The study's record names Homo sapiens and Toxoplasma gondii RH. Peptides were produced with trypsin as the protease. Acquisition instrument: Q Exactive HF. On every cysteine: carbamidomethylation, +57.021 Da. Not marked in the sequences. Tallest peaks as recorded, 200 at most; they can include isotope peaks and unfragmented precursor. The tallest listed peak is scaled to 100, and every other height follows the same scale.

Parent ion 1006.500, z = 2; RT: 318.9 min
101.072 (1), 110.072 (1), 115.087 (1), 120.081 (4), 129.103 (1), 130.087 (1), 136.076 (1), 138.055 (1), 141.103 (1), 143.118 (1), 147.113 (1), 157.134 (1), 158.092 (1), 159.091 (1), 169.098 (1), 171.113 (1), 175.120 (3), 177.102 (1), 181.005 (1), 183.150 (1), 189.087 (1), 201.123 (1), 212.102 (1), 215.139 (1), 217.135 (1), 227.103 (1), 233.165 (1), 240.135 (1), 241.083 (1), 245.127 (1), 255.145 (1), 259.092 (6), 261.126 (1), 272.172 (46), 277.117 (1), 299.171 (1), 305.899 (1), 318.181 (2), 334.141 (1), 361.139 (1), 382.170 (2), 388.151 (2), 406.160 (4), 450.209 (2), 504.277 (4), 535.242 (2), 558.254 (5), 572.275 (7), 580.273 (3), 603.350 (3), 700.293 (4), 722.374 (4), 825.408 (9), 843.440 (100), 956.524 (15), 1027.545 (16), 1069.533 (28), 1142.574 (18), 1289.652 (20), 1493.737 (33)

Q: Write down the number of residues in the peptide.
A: Residue count: 17.

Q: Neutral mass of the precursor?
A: 2010.985 Da, found by subtracting 1.00728 from the m/z and multiplying the difference by 2.

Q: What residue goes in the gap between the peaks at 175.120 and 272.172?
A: The gap equals 97.052 and corresponds to proline (P), which has a residue mass of 97.053.

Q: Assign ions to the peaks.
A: 175.120 = y1, 272.172 = y2, 843.440 = y7, 956.524 = y8, 1027.545 = y9, 1142.574 = y10, 1289.652 = y11, 1493.737 = y13, 259.092 = b2, 406.160 = b3, 158.092 = y1-NH3, 255.145 = y2-NH3, 241.083 = b2-H2O, 388.151 = b3-H2O, 558.254 = b5-H2O, 143.118 = internal-LG-CO, 171.113 = internal-LG, 277.117 = internal-EF, 318.181 = internal-FLG, 334.141 = internal-FDA, 572.275 = internal-PPYVD, 120.081 = imm. F, 136.076 = imm. Y

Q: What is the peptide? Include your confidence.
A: EEFLGFFDALPPYVDPR
Confidence: near certain

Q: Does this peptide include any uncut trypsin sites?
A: No missed sites.

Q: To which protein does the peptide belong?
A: DEAD/DEAH box helicase domain-containing protein (BN1205_032265, V5B415, Toxoplasma gondii), residues 242 to 258.

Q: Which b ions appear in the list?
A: b2 and b3.

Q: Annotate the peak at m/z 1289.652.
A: At m/z 1289.652: y11, corresponding to the last 11 residues (FDALPPYVDPR), charge 1+.